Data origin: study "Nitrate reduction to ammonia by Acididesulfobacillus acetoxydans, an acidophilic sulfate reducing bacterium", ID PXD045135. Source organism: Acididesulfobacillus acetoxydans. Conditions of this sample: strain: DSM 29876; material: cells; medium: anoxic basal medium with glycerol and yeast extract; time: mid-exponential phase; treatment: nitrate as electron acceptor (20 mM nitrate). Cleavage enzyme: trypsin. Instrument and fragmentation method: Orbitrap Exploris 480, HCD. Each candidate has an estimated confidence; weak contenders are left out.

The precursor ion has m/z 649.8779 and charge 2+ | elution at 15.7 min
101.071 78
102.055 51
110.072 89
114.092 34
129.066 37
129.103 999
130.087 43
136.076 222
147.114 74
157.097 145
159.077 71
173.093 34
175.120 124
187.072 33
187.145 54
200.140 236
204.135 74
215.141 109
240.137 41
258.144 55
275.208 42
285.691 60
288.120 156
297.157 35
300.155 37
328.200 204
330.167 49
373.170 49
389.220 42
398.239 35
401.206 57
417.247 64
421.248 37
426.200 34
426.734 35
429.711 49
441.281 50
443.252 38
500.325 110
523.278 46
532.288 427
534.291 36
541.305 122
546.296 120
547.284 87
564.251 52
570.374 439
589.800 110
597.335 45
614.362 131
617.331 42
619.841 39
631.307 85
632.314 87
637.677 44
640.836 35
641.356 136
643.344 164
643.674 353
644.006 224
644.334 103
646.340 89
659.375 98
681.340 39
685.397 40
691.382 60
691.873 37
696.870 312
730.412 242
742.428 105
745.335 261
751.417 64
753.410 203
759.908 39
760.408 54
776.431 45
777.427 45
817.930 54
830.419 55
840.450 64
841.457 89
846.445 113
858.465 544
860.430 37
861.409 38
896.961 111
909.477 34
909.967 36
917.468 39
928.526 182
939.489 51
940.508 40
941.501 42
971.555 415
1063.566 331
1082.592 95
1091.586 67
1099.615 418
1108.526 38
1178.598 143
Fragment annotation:
m/z 175.12: y1+ +R
m/z 417.25: y3+ +LE
m/z 546.30: y4+ +E
m/z 659.38: y5+ +L
m/z 730.41: y6+ +A
m/z 858.47: y7+ +Q
m/z 971.56: y8+ +I
m/z 1099.62: y9+ +Q
m/z 614.36: y10++ +K
m/z 200.14: b2+ +AK
m/z 328.20: b3+ +Q
m/z 441.28: b4+ +I
m/z 1082.59: y9-NH3+
m/z 541.31: y9-H2O++
m/z 101.07: Imm-Q
m/z 102.06: Imm-E
Best hit: AKQIQALELER [high]
Modified residues: none; Molecular formula: C56H99N17O18; Precursor error: +4.5 ppm; Matched intensity: 26%; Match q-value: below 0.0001; Organism: Acididesulfobacillus acetoxydans; Observed mass: 1297.741 Da
Further peaks fit a co-eluting peptide: GVTGEITIDPNTHNPQKK, charge 3, m/z 650.34; its peaks: y1+ 147.11, b2+ 157.10, b3+ 258.14, y2+ 275.21, y4+ 500.33, y9+ 1063.57, y10+ 1178.60